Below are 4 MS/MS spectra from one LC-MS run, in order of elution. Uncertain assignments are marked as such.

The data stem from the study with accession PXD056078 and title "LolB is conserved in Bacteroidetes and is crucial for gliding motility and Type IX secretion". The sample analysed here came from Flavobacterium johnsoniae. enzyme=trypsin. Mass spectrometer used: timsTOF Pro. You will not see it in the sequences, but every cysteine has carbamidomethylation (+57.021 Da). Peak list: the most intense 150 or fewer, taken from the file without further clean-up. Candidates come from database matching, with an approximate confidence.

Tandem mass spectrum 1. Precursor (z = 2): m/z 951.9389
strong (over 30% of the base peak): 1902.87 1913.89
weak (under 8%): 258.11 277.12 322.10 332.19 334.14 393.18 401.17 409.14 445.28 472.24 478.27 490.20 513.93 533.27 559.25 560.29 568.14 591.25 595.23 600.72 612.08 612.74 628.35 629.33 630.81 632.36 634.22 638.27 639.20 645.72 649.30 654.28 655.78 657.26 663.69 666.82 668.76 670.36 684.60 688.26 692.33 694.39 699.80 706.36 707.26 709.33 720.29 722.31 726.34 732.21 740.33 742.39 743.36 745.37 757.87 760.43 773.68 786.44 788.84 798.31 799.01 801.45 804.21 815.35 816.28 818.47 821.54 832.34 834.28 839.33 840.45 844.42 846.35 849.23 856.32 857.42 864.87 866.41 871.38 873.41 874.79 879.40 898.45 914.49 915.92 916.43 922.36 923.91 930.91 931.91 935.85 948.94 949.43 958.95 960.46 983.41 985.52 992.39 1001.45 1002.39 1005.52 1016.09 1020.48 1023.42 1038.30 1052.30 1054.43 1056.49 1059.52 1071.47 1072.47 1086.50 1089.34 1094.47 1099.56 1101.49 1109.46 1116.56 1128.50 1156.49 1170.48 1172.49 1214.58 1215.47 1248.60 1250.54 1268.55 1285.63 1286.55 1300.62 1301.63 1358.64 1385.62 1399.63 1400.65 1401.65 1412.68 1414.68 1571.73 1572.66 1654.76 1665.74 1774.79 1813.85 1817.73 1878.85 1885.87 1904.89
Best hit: AGEFSYNETTDKDINAK
Estimated probability: 0.60
Competing matches: -
Annotation: 258.11 -> b3, 445.28 -> y4, 560.29 -> y5, 879.40 -> y15-NH3^2, 916.43 -> y16^2, 1005.52 -> y9, 1116.56 -> y10-H2O, 1215.47 -> b11, 1248.60 -> y11, 1774.79 -> y15, 1813.85 -> y16-H2O, 1902.87 -> prec

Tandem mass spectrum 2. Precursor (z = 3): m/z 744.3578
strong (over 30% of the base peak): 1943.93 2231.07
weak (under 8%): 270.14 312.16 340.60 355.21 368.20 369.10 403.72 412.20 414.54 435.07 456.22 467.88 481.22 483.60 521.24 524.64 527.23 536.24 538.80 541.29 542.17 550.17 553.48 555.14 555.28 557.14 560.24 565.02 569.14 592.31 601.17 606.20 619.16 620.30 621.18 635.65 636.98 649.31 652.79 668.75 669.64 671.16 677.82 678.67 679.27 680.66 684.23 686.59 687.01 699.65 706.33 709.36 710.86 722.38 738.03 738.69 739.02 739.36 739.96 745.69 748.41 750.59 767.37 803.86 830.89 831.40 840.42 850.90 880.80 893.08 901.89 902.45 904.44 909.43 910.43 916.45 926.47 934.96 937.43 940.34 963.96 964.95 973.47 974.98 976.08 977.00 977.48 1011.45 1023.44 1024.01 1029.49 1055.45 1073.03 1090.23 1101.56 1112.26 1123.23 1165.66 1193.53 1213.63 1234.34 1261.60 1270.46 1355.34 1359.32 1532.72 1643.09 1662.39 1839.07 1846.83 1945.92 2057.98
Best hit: SSIPWQDRPENSKDVMWR
Estimated probability: 0.90
Competing matches: -
Mods: none
Intensity explained: 59%
Organism: Flavobacterium johnsoniae
Annotation: 270.14 -> b3-H2O, 706.33 -> y5, 709.36 -> y11^2, 738.69 -> prec-NH3^3, 830.89 -> y13^2, 904.44 -> y7-NH3, 963.96 -> y15-NH3^2, 1261.60 -> y10, 1532.72 -> y12, 1846.83 -> y14, 1943.93 -> y15, 2231.07 -> prec

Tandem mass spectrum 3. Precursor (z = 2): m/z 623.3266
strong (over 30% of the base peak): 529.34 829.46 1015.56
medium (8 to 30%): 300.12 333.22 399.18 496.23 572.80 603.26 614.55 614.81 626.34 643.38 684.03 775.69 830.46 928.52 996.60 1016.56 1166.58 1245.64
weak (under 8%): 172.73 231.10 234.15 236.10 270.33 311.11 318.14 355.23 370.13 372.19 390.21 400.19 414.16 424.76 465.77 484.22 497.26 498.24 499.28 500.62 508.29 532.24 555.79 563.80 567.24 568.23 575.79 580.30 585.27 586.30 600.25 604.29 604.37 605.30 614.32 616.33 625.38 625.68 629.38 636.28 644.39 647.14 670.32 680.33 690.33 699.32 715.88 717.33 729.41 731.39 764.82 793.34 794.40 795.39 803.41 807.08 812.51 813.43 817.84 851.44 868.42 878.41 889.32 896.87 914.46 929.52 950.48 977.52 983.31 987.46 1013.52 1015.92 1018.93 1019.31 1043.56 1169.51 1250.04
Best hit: TESVWNPVVSK
Estimated probability: 0.99
Competing matches: -
Mods: none
Intensity explained: 53%
Organism: Flavobacterium johnsoniae
Annotation: 231.10 -> b2, 234.15 -> y2, 300.12 -> b3-H2O, 318.14 -> b3, 333.22 -> y3, 399.18 -> b4-H2O, 400.19 -> b4-H2O M+1, 497.26 -> int. VWNP, 499.28 -> y9-H2O^2, 508.29 -> y9^2, 529.34 -> y5, 563.80 -> y10-H2O^2, 572.80 -> y10^2, 585.27 -> b5-H2O, 614.32 -> prec-H2O^2, 614.81 -> prec-NH3^2, 625.38 -> y6-H2O, 643.38 -> y6, 644.39 -> y6 M+1, 699.32 -> b6-H2O, 717.33 -> b6, 829.46 -> y7, 928.52 -> y8, 929.52 -> y8 M+1, 1015.56 -> y9, 1016.56 -> y9 M+1

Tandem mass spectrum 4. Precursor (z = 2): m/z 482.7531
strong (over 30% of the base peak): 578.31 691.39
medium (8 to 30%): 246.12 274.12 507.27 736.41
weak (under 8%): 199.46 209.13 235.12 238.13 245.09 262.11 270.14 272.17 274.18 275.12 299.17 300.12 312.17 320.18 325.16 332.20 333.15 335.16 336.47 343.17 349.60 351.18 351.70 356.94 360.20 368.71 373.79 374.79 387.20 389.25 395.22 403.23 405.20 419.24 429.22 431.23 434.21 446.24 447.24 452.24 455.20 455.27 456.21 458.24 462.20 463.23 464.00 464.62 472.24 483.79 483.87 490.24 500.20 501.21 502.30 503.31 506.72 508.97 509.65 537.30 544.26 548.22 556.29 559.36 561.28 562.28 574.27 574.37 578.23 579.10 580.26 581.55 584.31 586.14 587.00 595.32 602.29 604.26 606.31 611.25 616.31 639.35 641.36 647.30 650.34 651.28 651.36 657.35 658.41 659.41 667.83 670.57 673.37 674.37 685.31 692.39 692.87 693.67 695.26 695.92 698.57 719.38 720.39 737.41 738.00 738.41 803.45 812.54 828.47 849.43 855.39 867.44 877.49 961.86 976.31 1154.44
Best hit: SWLAFNAR
Estimated probability: 0.99
Competing matches: -
Mods: none
Intensity explained: 68%
Organism: Flavobacterium johnsoniae
Annotation: 246.12 -> a2, 274.12 -> b2, 275.12 -> b2 M+1, 343.17 -> y3-NH3, 360.20 -> y3, 387.20 -> b3, 446.24 -> int. LAFN, 447.24 -> int. LAFN M+1, 458.24 -> b4, 490.24 -> y4-NH3, 507.27 -> y4, 561.28 -> y5-NH3, 578.31 -> y5, 674.37 -> y6-NH3, 691.39 -> y6, 692.39 -> y6 M+1